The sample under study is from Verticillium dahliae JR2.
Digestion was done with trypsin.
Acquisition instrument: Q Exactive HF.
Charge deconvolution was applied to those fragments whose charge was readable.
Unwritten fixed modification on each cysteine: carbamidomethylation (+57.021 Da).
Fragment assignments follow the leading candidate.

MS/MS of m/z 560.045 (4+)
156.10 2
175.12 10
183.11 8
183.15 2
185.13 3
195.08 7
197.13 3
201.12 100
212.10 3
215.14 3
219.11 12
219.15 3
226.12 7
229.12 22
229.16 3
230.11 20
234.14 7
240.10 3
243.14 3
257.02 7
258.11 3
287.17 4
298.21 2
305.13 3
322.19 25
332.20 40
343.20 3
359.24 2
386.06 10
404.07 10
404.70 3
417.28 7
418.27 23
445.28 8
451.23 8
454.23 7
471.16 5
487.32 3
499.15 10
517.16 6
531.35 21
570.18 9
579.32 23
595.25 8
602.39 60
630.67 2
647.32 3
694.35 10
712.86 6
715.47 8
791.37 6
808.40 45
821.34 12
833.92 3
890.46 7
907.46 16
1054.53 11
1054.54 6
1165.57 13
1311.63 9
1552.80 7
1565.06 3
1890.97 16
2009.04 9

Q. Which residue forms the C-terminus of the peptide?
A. The residue is arginine (R).

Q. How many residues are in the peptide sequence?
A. Peptide length = 18 residues.

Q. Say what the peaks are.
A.
y1	175.12
int. LT-18	197.13
a2	201.12
int. TQ-18	212.10
int. LT	215.14
y3^2+	226.12
b2	229.12
int. TQ	230.11
int. NK	243.14
y2	322.19
int. LTQ	343.20
y6^2+	404.70
y3	451.23
y7^2+	454.23
y4	579.32
y10-18^2+	647.32
y5	694.35
y11^2+	712.86
y6-17	791.37
y6	808.40
y13^2+	833.92
y14^2+	890.46
y7	907.46
y8	1054.54
y9-17	1165.57
y10	1311.63
y12	1552.80
y15-17	1890.97
y16	2009.04

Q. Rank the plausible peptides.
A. DLTQLNKLEQFVNDKEFR
Chance of being right: 99%

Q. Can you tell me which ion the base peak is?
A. That peak, m/z 201.12, is a2: the first 2 residues (DL), charge 1+, minus CO.

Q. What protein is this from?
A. Alpha-1,4 glucan phosphorylase (VDGE_08981, A0A444S5B1), residues 611 to 628; number of other genes with the same peptide: 1.

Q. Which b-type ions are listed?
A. b2.